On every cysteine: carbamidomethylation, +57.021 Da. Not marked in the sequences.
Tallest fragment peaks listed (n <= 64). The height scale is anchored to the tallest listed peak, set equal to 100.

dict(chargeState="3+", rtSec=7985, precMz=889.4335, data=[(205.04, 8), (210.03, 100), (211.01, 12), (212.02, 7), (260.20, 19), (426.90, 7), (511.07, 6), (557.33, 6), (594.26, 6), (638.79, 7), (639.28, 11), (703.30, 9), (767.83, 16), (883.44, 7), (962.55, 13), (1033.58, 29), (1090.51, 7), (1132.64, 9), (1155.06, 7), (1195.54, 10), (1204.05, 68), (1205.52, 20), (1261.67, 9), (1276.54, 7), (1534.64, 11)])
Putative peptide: AGPFGRPDEYDAEEVANFVRADLK (prob. 0.90)
PTMs: none | Precursor mass error: +0.5 ppm | Bond coverage: 8 of 23 | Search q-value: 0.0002 | Measured neutral mass: 2665.279 Da
Ion assignments: b22^2 at 1204.05; y9 at 1033.58; b11 at 1205.52; y2 at 260.20; b14^2 at 767.83; y8 at 962.55; b14 at 1534.64; b22-NH3^2 at 1195.54; y11 at 1261.67; b13^2 at 703.30; y10 at 1132.64; b12^2 at 638.79; precursor-H2O^3 at 883.44; b10 at 1090.51; b12 at 1276.54; b11-H2O^2 at 594.26

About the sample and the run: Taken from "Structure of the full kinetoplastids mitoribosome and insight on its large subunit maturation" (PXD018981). Species listed for the study: Leishmania tarentolae and Trypanosoma cruzi cruzi. Cleavage enzyme: trypsin. What were the spectra measured on? Q Exactive.